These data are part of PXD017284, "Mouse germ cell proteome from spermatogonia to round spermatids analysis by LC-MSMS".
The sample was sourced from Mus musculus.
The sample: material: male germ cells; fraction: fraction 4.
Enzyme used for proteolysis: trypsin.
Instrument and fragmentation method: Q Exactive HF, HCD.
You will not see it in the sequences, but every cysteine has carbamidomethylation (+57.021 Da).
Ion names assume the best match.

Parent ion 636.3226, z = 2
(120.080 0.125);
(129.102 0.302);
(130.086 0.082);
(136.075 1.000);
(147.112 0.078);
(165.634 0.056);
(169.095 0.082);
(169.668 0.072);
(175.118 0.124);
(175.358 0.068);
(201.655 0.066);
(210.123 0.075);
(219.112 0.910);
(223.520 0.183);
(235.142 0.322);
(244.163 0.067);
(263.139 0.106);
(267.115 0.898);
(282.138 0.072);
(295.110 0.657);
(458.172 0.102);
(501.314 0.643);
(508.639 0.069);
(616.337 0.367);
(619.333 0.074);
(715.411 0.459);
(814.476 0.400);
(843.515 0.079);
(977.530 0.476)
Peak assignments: 129.102 [y1-H2O+], 130.086 [y1-NH3+], 136.075 [imm. Y], 147.112 [y1+], 235.142 [int. YV-CO], 244.163 [y2+], 263.139 [int. YV], 267.115 [a2+], 295.110 [b2+], 458.172 [b3+], 501.314 [y4+], 616.337 [y5+], 715.411 [y6+], 814.476 [y7+], 977.530 [y8+]
Peptide candidates:
1) YMYVVDTRPK (99%)
PTMs: none
Molecular formula: C58H90N14O16S
Calculated mass: 1270.6380 Da
Share of listed intensity explained: 74%
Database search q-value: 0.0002
Protein match: Phosphatidylinositol-3,5-bisphosphate 3-phosphatase MTMR6 (Mtmr6, Q8VE11)
Protein's organism: Mus musculus
Measured neutral mass: 1270.631 Da
Order taken from the database: Y1-M2, T7-R8